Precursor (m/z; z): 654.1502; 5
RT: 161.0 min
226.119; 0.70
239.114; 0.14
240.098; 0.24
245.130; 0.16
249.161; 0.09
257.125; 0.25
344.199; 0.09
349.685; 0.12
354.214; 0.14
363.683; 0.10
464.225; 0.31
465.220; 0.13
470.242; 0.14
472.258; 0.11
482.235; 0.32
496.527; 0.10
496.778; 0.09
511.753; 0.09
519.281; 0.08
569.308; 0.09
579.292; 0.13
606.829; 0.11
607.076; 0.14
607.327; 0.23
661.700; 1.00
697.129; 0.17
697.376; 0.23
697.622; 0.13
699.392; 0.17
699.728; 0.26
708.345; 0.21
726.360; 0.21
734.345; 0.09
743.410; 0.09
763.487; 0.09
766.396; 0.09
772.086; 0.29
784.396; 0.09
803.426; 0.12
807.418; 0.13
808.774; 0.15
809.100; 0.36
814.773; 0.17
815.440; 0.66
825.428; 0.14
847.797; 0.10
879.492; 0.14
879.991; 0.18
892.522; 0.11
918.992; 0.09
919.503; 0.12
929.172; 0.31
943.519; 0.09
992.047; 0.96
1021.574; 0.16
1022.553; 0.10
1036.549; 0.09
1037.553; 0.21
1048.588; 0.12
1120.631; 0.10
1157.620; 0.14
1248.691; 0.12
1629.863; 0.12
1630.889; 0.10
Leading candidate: QQPQPFVQSMLPQKPHFGAVEETFRIVK
Probability: 0.99
PTMs: none | Matched intensity: 71% | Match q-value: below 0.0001 | Organism: Mus musculus | Measured neutral mass: 3265.715 Da
Annotated peaks:
mz,ion
661.700,y17(3+)
992.047,y17(2+)
226.119,int QP
815.440,y14(2+)
482.235,b4
464.225,b4-H2O
929.172,y24(3+)
772.086,y20(3+)
699.728,y18(3+) M+1
257.125,b2
240.098,b2-NH3
726.360,b6
708.345,b6-H2O
879.991,y15(2+) M+1
814.773,y21(3+)
699.392,y18(3+)
1021.574,y8
245.130,int PF
239.114,b2-H2O
879.492,y15(2+)
825.428,b7
470.242,int PQPF
354.214,int PQK
1157.620,y20(2+)
807.418,b7-H2O
579.292,b5
1629.863,y14
1248.691,y11
1048.588,y18(2+)
472.258,int QPFV
892.522,y7
1120.631,y9
847.797,y22(3+)
344.199,int PFV
763.487,y6
569.308,int PQPFV
943.519,y16(2+)

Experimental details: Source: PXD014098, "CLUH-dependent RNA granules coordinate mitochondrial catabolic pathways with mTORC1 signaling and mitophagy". Origin (species): Mus musculus. Recorded for this sample: material: primary hepatocytes; genotype: liver-specific Cluh knockout. The proteins had been digested by trypsin. Fragmentation by HCD; spectra measured on Q Exactive.